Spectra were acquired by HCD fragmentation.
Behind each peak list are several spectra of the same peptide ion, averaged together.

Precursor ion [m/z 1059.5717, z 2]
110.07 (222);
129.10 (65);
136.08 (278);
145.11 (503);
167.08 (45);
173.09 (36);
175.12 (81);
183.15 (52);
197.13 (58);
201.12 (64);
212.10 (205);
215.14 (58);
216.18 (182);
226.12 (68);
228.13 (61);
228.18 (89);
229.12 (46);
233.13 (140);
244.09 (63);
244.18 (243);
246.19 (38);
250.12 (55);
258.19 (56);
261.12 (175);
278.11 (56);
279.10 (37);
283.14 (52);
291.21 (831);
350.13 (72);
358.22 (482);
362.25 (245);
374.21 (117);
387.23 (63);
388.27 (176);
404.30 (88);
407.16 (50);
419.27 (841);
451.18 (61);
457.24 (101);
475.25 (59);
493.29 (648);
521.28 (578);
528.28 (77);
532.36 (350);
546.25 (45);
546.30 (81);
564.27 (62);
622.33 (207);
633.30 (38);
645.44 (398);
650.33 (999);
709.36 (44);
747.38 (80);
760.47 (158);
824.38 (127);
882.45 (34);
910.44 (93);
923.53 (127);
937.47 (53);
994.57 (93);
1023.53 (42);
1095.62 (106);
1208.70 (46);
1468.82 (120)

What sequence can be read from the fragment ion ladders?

The precursor has m/z 1059.5717 and charge 2+, which gives a neutral mass of 2117.129 Da.

Take water plus a proton (19.018) as the start and read the y series from the C-terminus:
y1 291.21: +272.19 = K(+144.10)
y2 362.25: +71.04 = A
y3 419.27: +57.02 = G
y4 532.36: +113.09 = L/I
y5 645.44: +113.08 = L/I
y6 760.47: +115.03 = D
y7 923.53: +163.06 = Y
y8 994.57: +71.04 = A
y9 1095.62: +101.05 = T
y10 1208.70: +113.08 = L/I
y12 1468.82: +260.12 = possibly L/I + M(+15.99), or P + Y (order not shown)
From the last y ion to the whole peptide (MH+): 649.32 = an unread stretch

The b series is read from the N-terminus and starts from a proton (1.007):
b1 244.18: +243.17 = V with the terminal +144.10
b2 358.22: +114.04 = N
b3 521.28: +163.06 = Y
b4 650.33: +129.05 = E
b5 747.38: +97.05 = P
b6 910.44: +163.06 = Y
b7 1023.53: +113.09 = L/I

Spectrum assigned to [+144.1021]-VNYEPYLTAYDLIGAK[+144.1021] (calc. 2117.129 Da). The ladders do not distinguish L from I.

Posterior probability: 99%
Fragment ions: [(136.08, "imm Y"), (145.11, "cleaved tag"), (173.09, "internal TA"), (197.13, "internal LT-H2O"), (201.12, "internal DL-CO"), (215.14, "internal LT"), (216.18, "a1"), (229.12, "internal DL"), (233.13, "internal PY-CO"), (244.18, "b1"), (250.12, "internal NY-CO"), (261.12, "internal PY"), (278.11, "internal NY"), (279.10, "internal YD"), (291.21, "y1"), (350.13, "internal AYD"), (358.22, "b2"), (362.25, "y2"), (374.21, "internal PYL"), (407.16, "internal NYE"), (419.27, "y3"), (451.18, "internal TAYD"), (475.25, "internal PYLT"), (493.29, "a3"), (521.28, "b3"), (532.36, "y4"), (546.30, "internal PYLTA"), (622.33, "a4"), (633.30, "b4-NH3"), (645.44, "y5"), (650.33, "b4"), (709.36, "internal PYLTAY"), (747.38, "b5"), (760.47, "y6"), (882.45, "a6"), (910.44, "b6"), (923.53, "y7"), (994.57, "y8"), (1023.53, "b7"), (1095.62, "y9"), (1208.70, "y10"), (1468.82, "y12")]